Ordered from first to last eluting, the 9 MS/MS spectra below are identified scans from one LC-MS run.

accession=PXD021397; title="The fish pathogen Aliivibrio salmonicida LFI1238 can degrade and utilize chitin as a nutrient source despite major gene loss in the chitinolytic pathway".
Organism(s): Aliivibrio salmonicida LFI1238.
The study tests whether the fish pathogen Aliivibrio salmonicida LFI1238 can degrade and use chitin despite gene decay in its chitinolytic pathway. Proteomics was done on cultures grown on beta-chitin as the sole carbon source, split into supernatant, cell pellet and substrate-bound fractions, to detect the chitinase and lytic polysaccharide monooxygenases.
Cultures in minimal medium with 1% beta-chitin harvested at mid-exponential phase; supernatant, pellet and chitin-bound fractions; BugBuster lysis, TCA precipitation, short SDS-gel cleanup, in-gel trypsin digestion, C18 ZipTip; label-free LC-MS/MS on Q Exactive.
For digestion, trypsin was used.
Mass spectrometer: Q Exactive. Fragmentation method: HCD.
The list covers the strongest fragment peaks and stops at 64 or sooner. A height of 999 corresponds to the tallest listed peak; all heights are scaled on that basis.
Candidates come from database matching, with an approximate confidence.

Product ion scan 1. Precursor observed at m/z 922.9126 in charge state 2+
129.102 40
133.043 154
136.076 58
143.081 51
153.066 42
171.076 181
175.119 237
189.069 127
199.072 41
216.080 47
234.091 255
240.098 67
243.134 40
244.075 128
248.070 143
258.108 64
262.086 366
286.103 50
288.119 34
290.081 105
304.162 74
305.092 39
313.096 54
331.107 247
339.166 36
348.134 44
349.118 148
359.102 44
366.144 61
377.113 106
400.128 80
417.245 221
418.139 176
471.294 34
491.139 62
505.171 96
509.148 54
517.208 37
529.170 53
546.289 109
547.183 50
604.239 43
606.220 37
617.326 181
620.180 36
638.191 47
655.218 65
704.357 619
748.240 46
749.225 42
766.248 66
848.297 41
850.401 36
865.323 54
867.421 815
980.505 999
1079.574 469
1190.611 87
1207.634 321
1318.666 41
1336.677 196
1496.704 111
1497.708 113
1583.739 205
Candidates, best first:
  C(+57.02)TSC(+57.02)EQVLYSAELER, probability 99%
Mass error: +1.4 ppm
Backbone bonds with an ion: 13 of 14
Protein match: Acetyl-coenzyme A carboxylase carboxyl transferase subunit beta (accD, B6EIW7)
Residues whose order the peaks leave open: C1-T2
Ions assigned: 980.505 y8; 867.421 y7; 704.357 y6; 1079.574 y9; 262.086 b2; 1207.634 y10; 234.091 a2; 331.107 b3-H2O; 175.119 y1; 417.245 y3; 1583.739 y13; 1336.677 y11; 617.326 y5; 418.139 internal-C(+57.02)EQ; 133.043 a1; 349.118 b3; 248.070 internal-SC(+57.02); 244.075 b2-H2O; 1497.708 y12 M+1; 1496.704 y12; 546.289 y4; 377.113 internal-SC(+57.02)E; 290.081 internal-C(+57.02)E; 505.171 internal-SC(+57.02)EQ; 1190.611 y10-NH3; 400.128 internal-C(+57.02)EQ-H2O; 304.162 y2; 240.098 internal-EQ-H2O; 766.248 b6; 258.108 internal-EQ; 491.139 b4-H2O; 136.076 imm(Y); 509.148 b4; 865.323 b7; 638.191 b5; 748.240 b6-H2O; 359.102 internal-SC(+57.02)E-H2O; 749.225 b6-NH3; 1318.666 y11-H2O; 848.297 b7-NH3; 243.134 internal-EL; 517.208 internal-C(+57.02)EQV; 620.180 b5-H2O; 850.401 y7-NH3; 288.119 internal-SAE

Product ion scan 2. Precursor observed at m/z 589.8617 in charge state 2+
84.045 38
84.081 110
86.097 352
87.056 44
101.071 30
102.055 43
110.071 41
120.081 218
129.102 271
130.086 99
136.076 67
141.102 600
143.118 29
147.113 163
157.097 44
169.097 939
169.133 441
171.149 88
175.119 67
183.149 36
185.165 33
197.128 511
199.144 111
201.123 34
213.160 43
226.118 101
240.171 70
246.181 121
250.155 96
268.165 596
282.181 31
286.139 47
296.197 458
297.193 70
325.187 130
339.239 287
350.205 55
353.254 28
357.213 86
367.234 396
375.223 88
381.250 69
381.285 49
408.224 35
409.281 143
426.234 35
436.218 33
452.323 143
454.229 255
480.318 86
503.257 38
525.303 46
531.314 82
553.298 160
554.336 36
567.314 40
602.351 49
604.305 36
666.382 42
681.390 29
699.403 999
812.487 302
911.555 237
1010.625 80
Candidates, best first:
  APVVLPAGVEVK, probability 99%
Mass error: +1.5 ppm
Backbone bonds with an ion: 9 of 11
Protein match: Large ribosomal subunit protein uL6 (rplF, B6EPU0)
Residues whose order the peaks leave open: A1-P2, G8-V9
Ions assigned: 699.403 y7; 169.097 b2; 141.102 a2; 268.165 b3; 197.128 internal-PV; 296.197 internal-PVV; 169.133 internal-PV-CO; 367.234 b4; 86.097 imm(L/I); 812.487 y8; 339.239 a4; 129.102 y1-H2O; 454.229 internal-PAGVE; 911.555 y9; 147.113 y1; 553.298 internal-PAGVEV; 409.281 internal-PVVL; 452.323 a5; 325.187 internal-PAGV; 246.181 y2; 199.144 internal-VV; 84.081 imm(K-NH3); 226.118 internal-PAG; 130.086 y1-NH3; 250.155 b3-H2O; 171.149 internal-VV-CO; 375.223 y3; 480.318 b5; 357.213 y3-H2O; 531.314 y5; 1010.625 y10; 240.171 a3; 381.250 internal-VLPA; 350.205 y7^2; 602.351 y6; 286.139 internal-GVE; 157.097 internal-GV; 213.160 internal-VL; 102.055 imm(E); 84.045 imm(E-H2O); 185.165 internal-VL-CO; 282.181 internal-LPA; 681.390 y7-H2O

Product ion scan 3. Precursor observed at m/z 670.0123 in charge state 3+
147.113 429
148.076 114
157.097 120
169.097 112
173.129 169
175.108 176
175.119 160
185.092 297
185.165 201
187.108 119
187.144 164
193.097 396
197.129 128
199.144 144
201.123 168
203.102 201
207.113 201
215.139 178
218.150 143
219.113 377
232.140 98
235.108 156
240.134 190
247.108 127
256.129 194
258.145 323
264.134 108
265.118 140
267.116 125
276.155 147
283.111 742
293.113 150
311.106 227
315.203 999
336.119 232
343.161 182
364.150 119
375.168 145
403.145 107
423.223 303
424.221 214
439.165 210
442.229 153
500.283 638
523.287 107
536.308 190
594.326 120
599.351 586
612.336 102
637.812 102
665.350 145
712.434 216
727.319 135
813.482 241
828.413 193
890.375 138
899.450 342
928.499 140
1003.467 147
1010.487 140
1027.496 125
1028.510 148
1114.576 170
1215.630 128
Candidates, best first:
  TTASVVAYTDGETLVGQPAK, probability 99%
Mass error: -0.5 ppm
Backbone bonds with an ion: 10 of 19
Protein match: Chaperone protein DnaK (dnaK, B6EKA1)
Residues whose order the peaks leave open: A3-Y8, D10-E12, G16-Q17
Ions assigned: 315.203 y3; 500.283 y5; 599.351 y6; 147.113 y1; 258.145 internal-ASV; 185.092 b2-H2O; 813.482 y8; 712.434 y7; 203.102 b2; 256.129 b3-H2O; 240.134 internal-ASV-H2O; 343.161 b4-H2O; 175.108 a2; 1114.576 y11; 201.123 y2-NH3; 442.229 b5-H2O; 218.150 y2; 1215.630 y12; 403.145 internal-TDGE; 612.336 b7-H2O
Probable co-eluting peptide: M(+15.99)YQAYEIFEK (2+), giving 276.155 y2; 311.106 b2; 423.223 y3; 439.165 b3; 536.308 y4; 665.350 y5; 828.413 y6; 899.450 y7

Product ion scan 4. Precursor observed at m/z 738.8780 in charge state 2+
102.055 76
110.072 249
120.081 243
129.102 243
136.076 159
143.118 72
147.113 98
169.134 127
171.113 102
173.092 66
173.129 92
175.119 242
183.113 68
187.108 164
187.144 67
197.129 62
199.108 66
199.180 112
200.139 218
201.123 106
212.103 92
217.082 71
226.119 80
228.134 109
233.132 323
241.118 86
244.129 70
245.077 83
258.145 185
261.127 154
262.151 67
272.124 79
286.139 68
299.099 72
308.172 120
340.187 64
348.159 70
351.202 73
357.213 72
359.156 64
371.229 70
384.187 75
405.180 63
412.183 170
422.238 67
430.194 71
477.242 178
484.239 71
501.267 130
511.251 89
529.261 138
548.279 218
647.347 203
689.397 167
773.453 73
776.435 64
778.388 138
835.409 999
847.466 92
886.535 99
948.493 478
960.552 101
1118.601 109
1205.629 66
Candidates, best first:
  GDVSGLIGMVASQSR, probability 99%
Mass error: +0.8 ppm
Backbone bonds with an ion: 10 of 14
Protein match: Chemotaxis protein (VSAL_I0386, B6ELK9)
Residues whose order the peaks leave open: G1-V3, G5-L6, S12-Q13
Ions assigned: 835.409 y8; 948.493 y9; 175.119 y1; 548.279 y5; 647.347 y6; 258.145 internal-SGL; 477.242 y4; 529.261 b6; 778.388 y7; 501.267 a6; 1118.601 y11; 511.251 b6-H2O; 272.124 b3; 357.213 internal-VSGL; 244.129 a3; 371.229 internal-SGLI; 262.151 y2; 1205.629 y12; 359.156 b4

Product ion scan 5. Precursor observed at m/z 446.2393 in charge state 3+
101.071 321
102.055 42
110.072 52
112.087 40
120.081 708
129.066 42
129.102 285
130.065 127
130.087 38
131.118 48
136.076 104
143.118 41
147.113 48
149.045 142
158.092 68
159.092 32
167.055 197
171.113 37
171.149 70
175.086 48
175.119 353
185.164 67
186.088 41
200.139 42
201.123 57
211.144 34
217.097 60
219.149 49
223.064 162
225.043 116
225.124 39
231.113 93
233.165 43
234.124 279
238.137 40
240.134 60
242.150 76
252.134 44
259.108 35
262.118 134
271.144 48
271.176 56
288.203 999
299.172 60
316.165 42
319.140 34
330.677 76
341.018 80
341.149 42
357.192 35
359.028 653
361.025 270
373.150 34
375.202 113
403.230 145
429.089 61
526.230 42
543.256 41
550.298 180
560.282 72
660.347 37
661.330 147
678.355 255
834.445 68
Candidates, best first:
  NFLQGVQFDLR, probability 99%
Mass error: +1.9 ppm
Backbone bonds with an ion: 9 of 10
Protein match: DUF1456 domain-containing protein (VSAL_I1323, B6EKC4)
Residues whose order the peaks leave open: N1-F2
Ions assigned: 288.203 y2; 120.081 imm(F); 175.119 y1; 101.071 imm(Q); 234.124 a2; 678.355 y5; 550.298 y4; 661.330 y5-NH3; 403.230 y3; 262.118 b2; 375.202 b3; 242.150 internal-LQ; 330.677 y5-H2O^2; 560.282 b5; 158.092 y1-NH3; 834.445 y7; 299.172 internal-LQG; 271.176 y2-NH3; 543.256 b5-NH3; 186.088 internal-QG; 112.087 imm(R-NH3); 660.347 y5-H2O; 357.192 b3-H2O

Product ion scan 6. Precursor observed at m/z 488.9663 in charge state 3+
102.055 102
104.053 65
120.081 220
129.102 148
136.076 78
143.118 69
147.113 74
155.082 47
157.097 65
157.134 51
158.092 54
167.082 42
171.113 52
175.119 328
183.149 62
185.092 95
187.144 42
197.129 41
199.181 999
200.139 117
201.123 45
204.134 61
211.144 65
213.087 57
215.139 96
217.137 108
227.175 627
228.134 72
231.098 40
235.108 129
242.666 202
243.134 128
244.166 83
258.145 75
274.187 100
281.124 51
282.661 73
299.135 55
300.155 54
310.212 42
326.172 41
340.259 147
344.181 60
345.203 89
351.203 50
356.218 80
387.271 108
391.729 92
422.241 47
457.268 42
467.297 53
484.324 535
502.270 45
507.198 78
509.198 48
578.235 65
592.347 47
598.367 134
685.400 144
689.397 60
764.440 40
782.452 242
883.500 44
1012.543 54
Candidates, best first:
  LILLETPSNPLVR, probability 99%
Mass error: +4.0 ppm
Backbone bonds with an ion: 11 of 12
Protein match: Cystathionine gamma-synthase (O-succinylhomoserin (Thiol)-lyase) (metB, B6EMM7)
Residues whose order the peaks leave open: none
Ions assigned: 199.181 a2; 227.175 b2; 484.324 y4; 175.119 y1; 782.452 y7; 242.666 y4^2; 340.259 b3; 685.400 y6; 598.367 y5; 243.134 internal-LE; 387.271 y3; 102.055 imm(E); 274.187 y2; 215.139 internal-LE-CO; 185.092 internal-PS; 391.729 y7^2; 356.218 internal-LLE; 157.097 internal-PS-CO; 211.144 internal-PL; 183.149 internal-PL-CO; 344.181 internal-LET; 213.087 internal-ET-H2O; 299.135 internal-PSN; 1012.543 y9; 158.092 y1-NH3; 467.297 y4-NH3; 281.124 internal-PSN-H2O; 883.500 y8; 457.268 internal-LLET; 167.082 internal-PS-H2O; 310.212 internal-PLV; 326.172 internal-LET-H2O; 764.440 y7-H2O; 231.098 internal-ET

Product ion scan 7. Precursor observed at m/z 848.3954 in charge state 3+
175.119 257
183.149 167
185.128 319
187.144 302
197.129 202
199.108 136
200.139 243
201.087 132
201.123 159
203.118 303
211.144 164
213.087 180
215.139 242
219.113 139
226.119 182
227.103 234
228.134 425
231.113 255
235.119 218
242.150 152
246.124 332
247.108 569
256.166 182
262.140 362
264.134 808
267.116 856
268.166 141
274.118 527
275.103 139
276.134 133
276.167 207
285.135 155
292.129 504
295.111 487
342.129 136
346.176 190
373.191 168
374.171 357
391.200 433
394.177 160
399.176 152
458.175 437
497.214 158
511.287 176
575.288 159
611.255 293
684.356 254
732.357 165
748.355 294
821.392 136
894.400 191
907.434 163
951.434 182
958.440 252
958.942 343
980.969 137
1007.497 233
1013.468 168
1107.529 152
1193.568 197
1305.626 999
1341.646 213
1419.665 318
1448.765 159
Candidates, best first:
  M(+15.99)FYAVPDFHNPTGVC(+57.02)WSLETR, probability 90%
Mass error: +9.2 ppm
Backbone bonds with an ion: 9 of 20
Protein match: Aminotransferase (VSAL_II0078, B6EQ64)
Residues whose order the peaks leave open: M1-F2, A4-V5, P6-H9, P11-T12, G13-V14, C15-E19
Ions assigned: 1305.626 y11; 267.116 a2; 295.111 b2; 458.175 b3; 958.942 y16^2 M+1; 1419.665 y12; 611.255 b10-NH3^2; 175.119 y1; 231.113 b2-CH4SO; 958.440 y16^2; 276.167 y2; 951.434 y7; 394.177 b3-CH4SO; 497.214 internal-PDFH; 1107.529 y9; 399.176 internal-FHN; 268.166 internal-AVP

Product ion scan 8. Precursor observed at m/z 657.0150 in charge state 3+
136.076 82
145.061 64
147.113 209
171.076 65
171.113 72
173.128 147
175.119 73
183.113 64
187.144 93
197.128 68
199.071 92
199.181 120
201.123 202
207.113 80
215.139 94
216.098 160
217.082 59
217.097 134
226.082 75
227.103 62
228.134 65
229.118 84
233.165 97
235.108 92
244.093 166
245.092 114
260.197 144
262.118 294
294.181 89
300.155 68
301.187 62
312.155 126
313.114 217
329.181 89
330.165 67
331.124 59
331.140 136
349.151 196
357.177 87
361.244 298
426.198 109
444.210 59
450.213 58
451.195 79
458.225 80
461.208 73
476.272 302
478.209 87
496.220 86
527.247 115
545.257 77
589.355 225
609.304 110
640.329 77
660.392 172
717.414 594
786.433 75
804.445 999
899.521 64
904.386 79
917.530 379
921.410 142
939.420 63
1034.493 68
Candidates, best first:
  FNSFINESLLSGAIDTLK, probability 99%
Mass error: +1.4 ppm
Backbone bonds with an ion: 14 of 17
Protein match: 6,7-dimethyl-8-ribityllumazine synthase (ribH, B6EI99)
Residues whose order the peaks leave open: F1-N2, N6-S8
Ions assigned: 804.445 y8; 717.414 y7; 917.530 y9; 476.272 y4; 361.244 y3; 262.118 b2; 589.355 y5; 313.114 internal-NES-H2O; 147.113 y1; 201.123 internal-SL; 349.151 b3; 660.392 y6; 244.093 internal-NE; 216.098 internal-SGA; 173.128 internal-SL-CO; 260.197 y2; 921.410 b8-H2O; 331.140 b3-H2O; 217.097 internal-SF-H2O; 312.155 internal-ESL-H2O; 245.092 b2-NH3; 609.304 b5; 215.139 internal-TL; 187.144 internal-TL-CO; 199.071 internal-ES-H2O; 235.108 internal-SF; 329.181 internal-LSGA; 357.177 internal-INE; 478.209 b4-H2O; 496.220 b4; 229.118 internal-ID; 207.113 internal-SF-CO; 786.433 y8-H2O; 226.082 internal-NE-H2O; 197.128 internal-TL-H2O; 1034.493 b9-H2O; 300.155 internal-AID; 330.165 internal-ESL; 228.134 internal-IN; 899.521 y9-H2O; 183.113 internal-SL-H2O; 145.061 internal-SG; 939.420 b8; 217.082 internal-ES; 444.210 internal-INES; 331.124 internal-NES

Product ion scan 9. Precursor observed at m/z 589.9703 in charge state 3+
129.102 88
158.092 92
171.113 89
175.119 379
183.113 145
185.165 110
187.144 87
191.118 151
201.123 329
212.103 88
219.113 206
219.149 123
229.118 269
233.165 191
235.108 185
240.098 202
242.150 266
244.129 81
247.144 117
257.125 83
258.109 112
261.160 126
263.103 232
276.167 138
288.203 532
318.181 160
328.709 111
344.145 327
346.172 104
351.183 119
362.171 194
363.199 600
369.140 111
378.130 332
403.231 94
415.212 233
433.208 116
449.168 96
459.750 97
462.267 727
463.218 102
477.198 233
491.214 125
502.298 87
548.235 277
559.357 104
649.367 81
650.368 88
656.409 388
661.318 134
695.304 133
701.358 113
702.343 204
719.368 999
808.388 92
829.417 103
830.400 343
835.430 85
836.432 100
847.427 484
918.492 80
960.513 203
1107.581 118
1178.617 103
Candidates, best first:
  IDDFVAFLQQEVSTR, probability 99%
Mass error: +2.9 ppm
Backbone bonds with an ion: 12 of 14
Protein match: Threonine--tRNA ligase (thrS, B6EN34)
Residues whose order the peaks leave open: I1-D2, Q10-E11
Ions assigned: 719.368 y6; 462.267 y4; 363.199 y3; 847.427 y7; 175.119 y1; 830.400 y7-NH3; 378.130 internal-DDF; 201.123 a2; 344.145 b3; 229.118 b2; 242.150 internal-LQ; 415.212 y7-H2O^2; 477.198 internal-DDFV; 263.103 internal-DF; 219.113 internal-AF; 702.343 y6-NH3; 960.513 y8; 240.098 internal-QE-H2O; 362.171 internal-DFV; 233.165 internal-FL-CO; 235.108 internal-DF-CO; 318.181 internal-FVA; 191.118 internal-AF-CO; 276.167 y2; 661.318 b6; 261.160 internal-FL; 491.214 b4; 219.149 internal-FV-CO; 351.183 y6-H2O^2; 1107.581 y9; 247.144 internal-FV; 433.208 internal-DFVA; 701.358 y6-H2O; 258.109 internal-QE; 346.172 y3-NH3; 829.417 y7-H2O; 1178.617 y10; 463.218 a4; 808.388 b7; 158.092 y1-NH3; 171.113 internal-VA; 257.125 internal-QQ